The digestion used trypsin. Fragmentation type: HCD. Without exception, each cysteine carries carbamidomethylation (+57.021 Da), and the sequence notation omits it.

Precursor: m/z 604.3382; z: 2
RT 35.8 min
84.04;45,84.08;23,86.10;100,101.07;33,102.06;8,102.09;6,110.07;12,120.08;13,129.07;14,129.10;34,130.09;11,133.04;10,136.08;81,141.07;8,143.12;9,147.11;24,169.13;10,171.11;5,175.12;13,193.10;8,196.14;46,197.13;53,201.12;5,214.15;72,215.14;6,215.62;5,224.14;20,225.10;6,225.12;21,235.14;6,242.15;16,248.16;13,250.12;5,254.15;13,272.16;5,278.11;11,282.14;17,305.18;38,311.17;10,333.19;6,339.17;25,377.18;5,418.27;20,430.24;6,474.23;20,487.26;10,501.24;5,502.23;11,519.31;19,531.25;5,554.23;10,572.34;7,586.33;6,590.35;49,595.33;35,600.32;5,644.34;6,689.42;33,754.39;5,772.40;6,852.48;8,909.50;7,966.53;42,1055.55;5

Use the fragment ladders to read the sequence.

The neutral mass is 1206.662 Da for the 2+ precursor at m/z 604.3382.

y fragments, read from the C-terminus, starting with one water and one proton (19.018):
y1 147.11: +128.09 = K
y2 248.16: +101.05 = T
y3 305.18: +57.02 = G
y4 418.27: +113.09 = L/I
y5 519.31: +101.04 = T
y6 590.35: +71.04 = A
y7 689.42: +99.07 = V
y8 852.48: +163.06 = Y
y9 909.50: +57.02 = G
y10 966.53: +57.03 = G
The gap from the last y ion to the whole peptide (MH+) is 241.14, which corresponds to perhaps L/I + Q (order unknown)

These steps get as far as {241.14}GGYVATLGTK, leaving the gaps open. Each L may be isoleucine.

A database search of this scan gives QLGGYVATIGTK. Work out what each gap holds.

241.14 Da is QL, whose residues add up to 241.143.
The whole peptide comes to 1206.661 Da, against 1206.662 measured.

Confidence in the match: 0.99
Assignments: y1 at 147.11, y2 at 248.16, y3 at 305.18, y4 at 418.27, y5 at 519.31, y6 at 590.35, y7 at 689.42, y8 at 852.48, y9 at 909.50, y10 at 966.53, b2 at 242.15, y1-18 at 129.10, y1-17 at 130.09, y6-18 at 572.34, b2-18 at 224.14, b2-17 at 225.12, b3-17 at 282.14, b4-17 at 339.17, b5-18 at 501.24, b5-17 at 502.23, b6-18 at 600.32, b8-18 at 772.40, a1 at 101.07, a2 at 214.15, precursor-18(2+) at 595.33, int LG-28 at 143.12, int LG at 171.11, int TI-18 at 197.13, int TI at 215.14, int VAT-18 at 254.15, int VAT at 272.16, int GGY at 278.11, int GGYV at 377.18, Q-17 immonium at 84.04, K-17 immonium at 84.08, L/I immonium at 86.10, Y immonium at 136.08